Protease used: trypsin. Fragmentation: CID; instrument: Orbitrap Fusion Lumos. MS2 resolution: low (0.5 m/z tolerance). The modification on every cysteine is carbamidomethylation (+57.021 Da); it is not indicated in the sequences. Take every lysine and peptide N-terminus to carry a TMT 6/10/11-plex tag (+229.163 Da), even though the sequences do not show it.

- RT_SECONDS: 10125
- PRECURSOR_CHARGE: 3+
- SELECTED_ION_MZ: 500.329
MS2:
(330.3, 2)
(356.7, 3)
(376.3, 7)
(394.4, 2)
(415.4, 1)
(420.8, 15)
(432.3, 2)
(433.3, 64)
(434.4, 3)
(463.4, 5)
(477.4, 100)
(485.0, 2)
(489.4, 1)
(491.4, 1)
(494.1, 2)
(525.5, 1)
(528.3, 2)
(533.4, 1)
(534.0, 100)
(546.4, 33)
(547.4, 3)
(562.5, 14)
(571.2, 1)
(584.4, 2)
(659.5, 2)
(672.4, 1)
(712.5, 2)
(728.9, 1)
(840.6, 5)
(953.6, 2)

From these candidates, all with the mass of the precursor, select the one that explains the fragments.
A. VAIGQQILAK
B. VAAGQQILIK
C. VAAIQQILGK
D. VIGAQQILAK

Candidate C.

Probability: 99%
Fragment annotation: {"b8^2+": 534.0, "b7^2+": 477.4, "y2": 433.3, "y3": 546.4, "b6^2+": 420.8, "b9^2+": 562.5, "y1": 376.3, "b6": 840.6, "b5^2+": 356.7, "y2 iso1": 434.4, "y3 iso1": 547.4, "y4": 659.5, "b5": 712.5, "b7": 953.6}